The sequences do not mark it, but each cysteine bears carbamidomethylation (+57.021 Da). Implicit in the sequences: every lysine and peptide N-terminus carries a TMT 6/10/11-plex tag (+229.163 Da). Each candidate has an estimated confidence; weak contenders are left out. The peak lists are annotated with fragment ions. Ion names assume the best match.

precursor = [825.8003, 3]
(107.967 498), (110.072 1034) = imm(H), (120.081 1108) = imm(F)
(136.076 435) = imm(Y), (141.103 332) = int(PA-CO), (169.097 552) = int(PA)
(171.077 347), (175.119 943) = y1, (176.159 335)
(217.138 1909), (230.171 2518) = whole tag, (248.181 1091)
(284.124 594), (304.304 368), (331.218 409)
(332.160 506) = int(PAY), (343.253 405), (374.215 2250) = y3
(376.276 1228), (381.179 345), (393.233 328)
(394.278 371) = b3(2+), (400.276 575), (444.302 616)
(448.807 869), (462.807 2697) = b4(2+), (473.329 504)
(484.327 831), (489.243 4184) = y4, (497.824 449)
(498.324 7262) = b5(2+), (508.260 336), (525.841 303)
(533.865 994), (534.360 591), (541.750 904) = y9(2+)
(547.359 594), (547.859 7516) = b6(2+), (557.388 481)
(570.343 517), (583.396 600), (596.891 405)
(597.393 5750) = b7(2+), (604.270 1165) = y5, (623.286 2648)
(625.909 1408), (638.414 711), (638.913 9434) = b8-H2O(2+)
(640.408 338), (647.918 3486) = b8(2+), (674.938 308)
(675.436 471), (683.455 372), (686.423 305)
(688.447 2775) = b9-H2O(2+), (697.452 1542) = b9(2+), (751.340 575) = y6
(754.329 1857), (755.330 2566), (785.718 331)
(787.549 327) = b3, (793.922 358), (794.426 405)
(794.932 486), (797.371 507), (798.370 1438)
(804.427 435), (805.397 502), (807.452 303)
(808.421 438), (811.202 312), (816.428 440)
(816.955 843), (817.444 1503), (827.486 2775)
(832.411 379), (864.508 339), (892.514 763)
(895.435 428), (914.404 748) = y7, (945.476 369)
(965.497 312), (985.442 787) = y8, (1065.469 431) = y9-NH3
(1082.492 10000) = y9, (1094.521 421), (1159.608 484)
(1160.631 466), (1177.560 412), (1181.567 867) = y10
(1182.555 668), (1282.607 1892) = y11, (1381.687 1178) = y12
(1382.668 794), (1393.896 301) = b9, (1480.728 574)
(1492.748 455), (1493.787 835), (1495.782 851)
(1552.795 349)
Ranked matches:
1. KVTHAVVTVPAYFN[+0.9840]DAQR	confident, 99%
Chemical formula: C107[13C]8H181N27[15N]2O31 | Theoretical neutral mass: 2474.3687 Da | Intensity explained: 61% | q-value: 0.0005 | Protein: Endoplasmic reticulum chaperone BiP (Hspa5, P06761) | Species: Rattus norvegicus

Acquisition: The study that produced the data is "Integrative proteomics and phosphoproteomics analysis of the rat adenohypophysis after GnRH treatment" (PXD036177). The sample was prepared from Rattus norvegicus. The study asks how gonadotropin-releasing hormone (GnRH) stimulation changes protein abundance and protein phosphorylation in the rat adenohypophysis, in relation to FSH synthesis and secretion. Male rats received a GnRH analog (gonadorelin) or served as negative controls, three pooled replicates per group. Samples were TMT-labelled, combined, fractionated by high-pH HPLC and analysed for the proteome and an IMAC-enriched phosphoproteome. Proteins were digested with trypsin. Tandem mass spectra were obtained on Q Exactive HF by means of HCD fragmentation.